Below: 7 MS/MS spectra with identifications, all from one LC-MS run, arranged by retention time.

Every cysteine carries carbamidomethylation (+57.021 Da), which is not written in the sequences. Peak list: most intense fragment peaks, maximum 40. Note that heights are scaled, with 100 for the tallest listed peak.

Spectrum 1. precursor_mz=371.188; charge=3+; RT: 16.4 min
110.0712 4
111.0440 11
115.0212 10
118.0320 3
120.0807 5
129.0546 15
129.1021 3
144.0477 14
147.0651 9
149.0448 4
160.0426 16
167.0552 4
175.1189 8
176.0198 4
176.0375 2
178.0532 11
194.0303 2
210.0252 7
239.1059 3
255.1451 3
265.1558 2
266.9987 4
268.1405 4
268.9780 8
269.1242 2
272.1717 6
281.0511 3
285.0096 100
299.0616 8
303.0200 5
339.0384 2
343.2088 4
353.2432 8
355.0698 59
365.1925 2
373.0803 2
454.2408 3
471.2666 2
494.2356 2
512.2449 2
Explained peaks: 175.1189 y1 | 272.1717 y2 | 343.2088 y3 | 471.2666 y4 | 512.2449 b4 | 255.1451 y2-NH3 | 454.2408 y4-NH3 | 268.1405 b2-H2O | 269.1242 b2-NH3 | 365.1925 b3-H2O | 494.2356 b4-H2O
Peptide call: ERPEEQAPR - 0.90
PTMs: none; Bond coverage: 5 of 8

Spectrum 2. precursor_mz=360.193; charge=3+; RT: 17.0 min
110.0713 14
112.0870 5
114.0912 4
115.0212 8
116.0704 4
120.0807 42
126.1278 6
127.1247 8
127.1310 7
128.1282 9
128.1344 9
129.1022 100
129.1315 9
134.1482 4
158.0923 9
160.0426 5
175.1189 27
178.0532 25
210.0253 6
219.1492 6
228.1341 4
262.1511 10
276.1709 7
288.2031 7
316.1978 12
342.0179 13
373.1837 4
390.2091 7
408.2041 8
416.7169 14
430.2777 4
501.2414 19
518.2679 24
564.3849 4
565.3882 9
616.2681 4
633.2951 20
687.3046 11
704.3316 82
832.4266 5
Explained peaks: 175.1189 y1 | 262.1511 y2 | 390.2091 y3 | 518.2679 y4 | 633.2951 y5 | 704.3316 y6 | 832.4266 y7 | 416.7169 y7^2+ | 158.0923 y1-NH3 | 373.1837 y3-NH3 | 501.2414 y4-NH3 | 616.2681 y5-NH3 | 687.3046 y6-NH3 | 408.2041 y7-NH3^2+ | 219.1492 a2 | 276.1709 int. FK | 112.0870 imm(R-NH3) | 120.0807 imm(F)
Peptide call: VFKADQQSR - 0.99
PTMs: none; Bond coverage: 7 of 8

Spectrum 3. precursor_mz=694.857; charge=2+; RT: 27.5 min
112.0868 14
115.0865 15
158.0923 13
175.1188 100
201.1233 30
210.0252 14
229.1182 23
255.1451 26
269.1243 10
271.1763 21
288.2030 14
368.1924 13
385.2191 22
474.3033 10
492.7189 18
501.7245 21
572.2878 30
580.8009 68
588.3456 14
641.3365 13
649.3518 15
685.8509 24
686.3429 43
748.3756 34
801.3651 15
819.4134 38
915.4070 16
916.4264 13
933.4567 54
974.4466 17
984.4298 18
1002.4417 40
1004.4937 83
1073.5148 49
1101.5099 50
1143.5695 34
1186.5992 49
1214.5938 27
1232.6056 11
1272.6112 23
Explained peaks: 175.1188 y1 | 288.2030 y2 | 474.3033 y4 | 588.3456 y5 | 748.3756 y6 | 819.4134 y7 | 933.4567 y8 | 1004.4937 y9 | 580.8009 y10^2+ | 229.1182 b2 | 385.2191 b3 | 641.3365 b6 | 801.3651 b7 | 915.4070 b8 | 1002.4417 b9 | 501.7245 b9^2+ | 1101.5099 b10 | 1214.5938 b11 | 158.0923 y1-NH3 | 271.1763 y2-NH3 | 916.4264 y8-NH3 | 1143.5695 y10-NH3 | 572.2878 y10-NH3^2+ | 1272.6112 y11-NH3 | 368.1924 b3-NH3 | 984.4298 b9-H2O | 492.7189 b9-H2O^2+ | 201.1233 a2 | 974.4466 a9 | 1073.5148 a10 | 1186.5992 a11 | 685.8509 parent-H2O^2+ | 686.3429 parent-NH3^2+ | 112.0868 imm(R-NH3)
Peptide call: VERANACNSVIR - 0.99
PTMs: only the fixed ones; Bond coverage: 10 of 11

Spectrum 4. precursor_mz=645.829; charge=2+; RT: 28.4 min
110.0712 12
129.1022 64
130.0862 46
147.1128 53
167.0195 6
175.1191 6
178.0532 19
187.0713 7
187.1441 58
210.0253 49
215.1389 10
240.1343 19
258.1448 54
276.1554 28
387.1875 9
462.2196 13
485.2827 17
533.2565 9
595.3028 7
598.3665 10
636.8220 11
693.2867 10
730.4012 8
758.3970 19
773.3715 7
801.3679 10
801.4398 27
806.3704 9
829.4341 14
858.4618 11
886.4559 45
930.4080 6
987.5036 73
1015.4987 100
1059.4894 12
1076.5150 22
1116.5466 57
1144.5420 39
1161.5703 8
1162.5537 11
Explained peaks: 147.1128 y1 | 276.1554 y2 | 462.2196 y4 | 533.2565 y5 | 693.2867 y6 | 806.3704 y7 | 1076.5150 y9 | 595.3028 y10^2+ | 215.1389 b2 | 485.2827 b4 | 598.3665 b5 | 758.3970 b6 | 829.4341 b7 | 886.4559 b8 | 1015.4987 b9 | 1144.5420 b10 | 129.1022 y1-H2O | 130.0862 y1-NH3 | 258.1448 y2-H2O | 387.1875 y3-H2O | 1059.4894 y9-NH3 | 187.1441 a2 | 730.4012 a6 | 801.4398 a7 | 858.4618 a8 | 987.5036 a9 | 1116.5466 a10 | 636.8220 parent-H2O^2+ | 187.0713 int. GE
Peptide call: TLNRLCAGEEK - 0.99
PTMs: only the fixed ones; Bond coverage: 9 of 10

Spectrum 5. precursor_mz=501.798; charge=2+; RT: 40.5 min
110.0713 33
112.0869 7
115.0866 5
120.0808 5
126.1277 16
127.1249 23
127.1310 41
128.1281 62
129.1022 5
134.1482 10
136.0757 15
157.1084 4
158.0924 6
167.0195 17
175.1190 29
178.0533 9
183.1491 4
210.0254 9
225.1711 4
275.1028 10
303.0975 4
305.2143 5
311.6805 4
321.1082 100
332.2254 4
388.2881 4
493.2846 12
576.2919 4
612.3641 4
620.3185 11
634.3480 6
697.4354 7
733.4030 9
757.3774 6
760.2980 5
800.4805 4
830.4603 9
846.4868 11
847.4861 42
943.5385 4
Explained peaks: 175.1190 y1 | 620.3185 y5 | 733.4030 y6 | 846.4868 y7 | 697.4354 b6 | 157.1084 y1-H2O | 158.0924 y1-NH3 | 493.2846 parent-NH3^2+ | 112.0869 imm(R-NH3)
Peptide call: RIILSNMR - 0.90
PTMs: none; Bond coverage: 5 of 7

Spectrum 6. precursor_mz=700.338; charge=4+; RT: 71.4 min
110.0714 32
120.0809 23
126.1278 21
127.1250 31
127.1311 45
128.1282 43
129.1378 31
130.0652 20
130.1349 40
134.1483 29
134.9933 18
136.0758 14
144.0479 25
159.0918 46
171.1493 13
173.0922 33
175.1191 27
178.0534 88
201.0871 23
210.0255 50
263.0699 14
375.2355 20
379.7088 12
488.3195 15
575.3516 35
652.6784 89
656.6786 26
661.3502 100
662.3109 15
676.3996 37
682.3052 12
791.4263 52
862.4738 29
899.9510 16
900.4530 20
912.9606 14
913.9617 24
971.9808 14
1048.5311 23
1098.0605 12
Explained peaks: 175.1191 y1 | 375.2355 y3 | 488.3195 y4 | 575.3516 y5 | 676.3996 y6 | 791.4263 y7 | 201.0871 b2 | 173.0922 a2 | 120.0809 imm(F) | 159.0918 imm(W)
Peptide call: AEM[+15.9949]DAAVESCKRAFPAWADTSILSR - 0.90
PTMs: oxidation on M3; Bond coverage: 7 of 24

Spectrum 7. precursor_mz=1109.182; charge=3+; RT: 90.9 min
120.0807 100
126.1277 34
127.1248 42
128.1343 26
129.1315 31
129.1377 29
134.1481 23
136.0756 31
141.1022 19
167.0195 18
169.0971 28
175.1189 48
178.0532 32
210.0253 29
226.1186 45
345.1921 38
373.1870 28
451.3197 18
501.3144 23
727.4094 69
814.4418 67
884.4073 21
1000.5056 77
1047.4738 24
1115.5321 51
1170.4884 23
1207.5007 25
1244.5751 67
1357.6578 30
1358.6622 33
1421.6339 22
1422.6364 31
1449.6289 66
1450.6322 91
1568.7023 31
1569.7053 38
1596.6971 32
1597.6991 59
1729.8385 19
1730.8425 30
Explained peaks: 175.1189 y1 | 501.3144 y5 | 727.4094 y7 | 814.4418 y8 | 1000.5056 y10 | 1115.5321 y11 | 1244.5751 y12 | 1357.6578 y13 | 1729.8385 y17 | 884.4073 b8 | 1047.4738 b9 | 1207.5007 b10 | 1449.6289 b12 | 1596.6971 b13 | 1421.6339 a12 | 1568.7023 a13 | 141.1022 int. PA-CO | 169.0971 int. PA | 226.1186 int. PAG | 373.1870 int. FPAG | 120.0807 imm(F) | 136.0756 imm(Y) | 1358.6622 y13 13C | 1422.6364 a12 13C | 1450.6322 b12 13C | 1569.7053 a13 13C | 1597.6991 b13 13C | 1730.8425 y17 13C
Peptide call: [-17.0265]-QFRPPMGSYCLEFPAGFIEDGESPEAAALR - 0.90
PTMs: cyclisation to pyroglutamate on the N-terminus; Bond coverage: 13 of 29

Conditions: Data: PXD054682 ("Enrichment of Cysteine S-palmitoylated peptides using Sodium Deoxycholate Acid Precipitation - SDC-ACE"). The study covers Acyrthosiphon pisum and Mus musculus. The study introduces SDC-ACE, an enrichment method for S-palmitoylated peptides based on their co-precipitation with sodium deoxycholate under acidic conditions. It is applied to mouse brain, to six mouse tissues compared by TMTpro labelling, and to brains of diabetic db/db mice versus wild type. Digestion protease: trypsin. Fragmented by HCD.